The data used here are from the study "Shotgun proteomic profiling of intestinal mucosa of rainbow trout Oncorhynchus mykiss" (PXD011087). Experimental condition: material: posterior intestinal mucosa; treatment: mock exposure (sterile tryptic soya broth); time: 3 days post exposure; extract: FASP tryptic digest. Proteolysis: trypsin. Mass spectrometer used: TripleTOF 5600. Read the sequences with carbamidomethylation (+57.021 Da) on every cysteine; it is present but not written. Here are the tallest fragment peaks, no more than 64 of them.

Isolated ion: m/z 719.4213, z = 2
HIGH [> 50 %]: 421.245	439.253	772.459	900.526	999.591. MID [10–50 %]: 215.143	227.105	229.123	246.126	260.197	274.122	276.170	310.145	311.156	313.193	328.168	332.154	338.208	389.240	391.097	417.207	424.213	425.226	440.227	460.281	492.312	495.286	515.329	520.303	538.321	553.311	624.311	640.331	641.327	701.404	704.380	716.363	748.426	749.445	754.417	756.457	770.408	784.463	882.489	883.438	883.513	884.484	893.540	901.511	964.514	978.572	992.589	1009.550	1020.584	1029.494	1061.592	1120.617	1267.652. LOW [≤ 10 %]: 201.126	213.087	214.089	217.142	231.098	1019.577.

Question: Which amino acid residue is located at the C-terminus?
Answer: Lysine [K].

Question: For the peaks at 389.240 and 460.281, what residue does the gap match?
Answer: The interval measures 71.041 and matches alanine (A), residue mass 71.037.

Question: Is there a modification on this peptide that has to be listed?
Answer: Yes. Reportable: cyclisation to pyroglutamate on the N-terminus.

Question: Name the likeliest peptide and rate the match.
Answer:
* [Gln->pyro-Glu]-QLLTVQAQLAEIK [99%]

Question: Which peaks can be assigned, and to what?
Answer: 260.197 (y2) | 389.240 (y3) | 460.281 (y4) | 772.459 (y7) | 900.526 (y8) | 999.591 (y9) | 338.208 (b3) | 439.253 (b4) | 538.321 (b5) | 978.572 (b9) | 882.489 (y8-H2O) | 421.245 (b4-H2O) | 520.303 (b5-H2O)

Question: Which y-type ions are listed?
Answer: y2, y3, y4, y7, y8 and y9.